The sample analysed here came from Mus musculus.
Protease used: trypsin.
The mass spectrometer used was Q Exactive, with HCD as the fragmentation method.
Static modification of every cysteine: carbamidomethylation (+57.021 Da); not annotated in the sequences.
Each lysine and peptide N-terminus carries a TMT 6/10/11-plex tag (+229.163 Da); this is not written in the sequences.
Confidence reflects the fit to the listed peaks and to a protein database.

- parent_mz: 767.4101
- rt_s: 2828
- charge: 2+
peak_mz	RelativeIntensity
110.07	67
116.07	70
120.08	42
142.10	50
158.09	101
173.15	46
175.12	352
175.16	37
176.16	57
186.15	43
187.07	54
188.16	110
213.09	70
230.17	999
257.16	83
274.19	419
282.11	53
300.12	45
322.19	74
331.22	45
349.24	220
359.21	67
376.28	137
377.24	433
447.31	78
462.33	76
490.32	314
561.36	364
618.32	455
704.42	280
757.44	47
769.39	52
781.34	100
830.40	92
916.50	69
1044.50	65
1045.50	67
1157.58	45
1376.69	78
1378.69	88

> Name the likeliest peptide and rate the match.
1. FLAE(+14.02)PDSAGEVR	90%

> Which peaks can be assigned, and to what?
tag ion	230.17
y6	618.32
b1	377.24
y2	274.19
b3	561.36
y1	175.12
b2	490.32
b4	704.42
a1	349.24
y1-NH3	158.09
y8	830.40
y2-NH3	257.16
a2	462.33
internal-PD	213.09
b6	916.50
y10 M+1	1045.50
y10	1044.50
internal-GE	187.07
internal-PDS-H2O	282.11
internal-PDS	300.12
y11	1157.58
immonium F	120.08

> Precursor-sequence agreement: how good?
That is an error of +1.2 ppm, since the calculated m/z is 767.4092.